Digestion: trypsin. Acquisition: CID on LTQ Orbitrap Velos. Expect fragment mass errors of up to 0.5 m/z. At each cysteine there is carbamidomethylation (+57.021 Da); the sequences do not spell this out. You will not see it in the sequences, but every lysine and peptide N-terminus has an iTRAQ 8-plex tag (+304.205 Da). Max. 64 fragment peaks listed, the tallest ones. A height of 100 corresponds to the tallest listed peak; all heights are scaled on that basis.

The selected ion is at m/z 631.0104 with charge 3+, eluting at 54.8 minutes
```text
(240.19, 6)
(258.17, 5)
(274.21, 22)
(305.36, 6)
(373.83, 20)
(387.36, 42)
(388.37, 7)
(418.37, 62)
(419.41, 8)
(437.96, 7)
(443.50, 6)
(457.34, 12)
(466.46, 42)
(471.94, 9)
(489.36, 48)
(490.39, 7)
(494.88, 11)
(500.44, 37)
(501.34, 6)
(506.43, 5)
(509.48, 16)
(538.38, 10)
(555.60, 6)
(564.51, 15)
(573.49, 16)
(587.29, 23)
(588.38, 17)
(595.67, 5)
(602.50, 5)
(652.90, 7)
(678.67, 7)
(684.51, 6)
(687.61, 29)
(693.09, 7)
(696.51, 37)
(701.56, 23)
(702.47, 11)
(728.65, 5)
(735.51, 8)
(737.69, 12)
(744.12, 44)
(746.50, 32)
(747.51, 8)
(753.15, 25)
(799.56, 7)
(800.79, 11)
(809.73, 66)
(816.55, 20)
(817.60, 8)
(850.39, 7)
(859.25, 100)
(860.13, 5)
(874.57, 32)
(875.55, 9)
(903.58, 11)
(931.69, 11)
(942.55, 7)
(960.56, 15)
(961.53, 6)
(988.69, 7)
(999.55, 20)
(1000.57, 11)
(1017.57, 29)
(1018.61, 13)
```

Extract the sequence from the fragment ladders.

The 3+ precursor ion, m/z 631.0104, has neutral mass 1890.009 Da.

y ladder (C-terminus first), start = water + proton (19.018):
y2 274.21: +255.19 = a gap that could be R + V
y3 387.36: +113.15 = L/I
y4 500.44: +113.08 = L/I
y6 701.56: +201.12 = a gap that could be N + S
y7 816.55: +114.99 = D
y8 903.58: +87.03 = S
y9 960.56: +56.98 = G
y10 1017.57: +57.01 = G
Delta mass, final y ion to intact peptide (MH+): 873.45 = a gap that could be H + K(+304.21), after taking off the terminal +304.21

b ions, from the N-terminus, starting at a proton (1.007):
b1 418.37: +417.36 = L/I with the terminal +304.21
b2 489.36: +70.99 = A
b4 746.50: +257.14 = a gap that could be A + W, or C(+57.02) + P, or E + Q, or R + T
b5 874.57: +128.07 = Q
b6 931.69: +57.12 = G
b7 988.69: +57.00 = G

These singly charged ions give only part of the sequence: LA<gap 257.14>QGGSD<gap 201.12>LL<gap 255.19>. L = Leu or Ile.

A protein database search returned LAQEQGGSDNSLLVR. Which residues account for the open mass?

The gap of 257.14 is QE, calculated 257.101.
The gap of 201.12 is NS, calculated 201.075.
The gap of 255.19 is VR, calculated 255.170.
Its calculated mass is 1890.011 Da, and the precursor gives 1890.009.

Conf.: 99%
Ion assignments:
m/z 859.25: b14(2+)
m/z 809.73: b13(2+)
m/z 418.37: b1
m/z 489.36: b2
m/z 744.12: b12-H2O(2+)
m/z 466.46: b6(2+)
m/z 387.36: y3
m/z 696.51: b11(2+)
m/z 500.44: y4
m/z 874.57: b5
m/z 746.50: b4
m/z 687.61: b11-H2O(2+)
m/z 1017.57: y10
m/z 753.15: b12(2+)
m/z 701.56: y6
m/z 274.21: y2
m/z 999.55: y10-H2O
m/z 373.83: b4(2+)
m/z 816.55: y7
m/z 573.49: y11(2+)
m/z 509.48: y10(2+)
m/z 960.56: y9
m/z 564.51: y11-H2O(2+)
m/z 1018.61: y10 M+1
m/z 737.69: y14(2+)
m/z 702.47: y6 M+1
m/z 931.69: b6
m/z 903.58: y8
m/z 494.88: b7(2+)
m/z 1000.57: y10-H2O M+1
m/z 538.38: b8(2+)
m/z 875.55: b5 M+1
m/z 471.94: y9-H2O(2+)
m/z 419.41: b1 M+1
m/z 817.60: y7 M+1
m/z 747.51: b4 M+1
m/z 942.55: y9-H2O
m/z 388.37: y3 M+1
m/z 652.90: b10(2+)
m/z 490.39: b2 M+1
m/z 988.69: b7
m/z 961.53: y9 M+1
m/z 684.51: y6-NH3
m/z 501.34: y4 M+1